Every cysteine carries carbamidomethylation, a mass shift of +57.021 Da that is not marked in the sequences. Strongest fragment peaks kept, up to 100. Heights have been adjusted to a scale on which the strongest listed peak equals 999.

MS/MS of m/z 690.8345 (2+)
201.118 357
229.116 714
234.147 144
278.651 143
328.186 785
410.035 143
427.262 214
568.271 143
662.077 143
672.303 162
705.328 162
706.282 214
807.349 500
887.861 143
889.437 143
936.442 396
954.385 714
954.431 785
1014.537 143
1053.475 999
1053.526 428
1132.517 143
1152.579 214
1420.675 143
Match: DLVVFTDENNSK
Reliability: 90%
Next best: -
Explained intensity: 53%
Backbone bonds with an ion: 5 of 11
Species: Escherichia coli
Order taken from the database: D1-L2, T6-N10, S11-K12
Labelled peaks: {"234.147": "y2 +SK", "807.349": "y7", "954.431": "y8 +F", "1053.475": "y9 +V", "229.116": "b2 +DL", "328.186": "b3 +V", "427.262": "b4 +V", "568.271": "y10-NH3++"}

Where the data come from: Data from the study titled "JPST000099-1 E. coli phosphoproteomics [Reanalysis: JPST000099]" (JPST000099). Derived from Escherichia coli. Recorded for this sample: extract: phosphopeptide enrichment. The protein sample was treated with trypsin for digestion. Instrument used: TripleTOF 5600.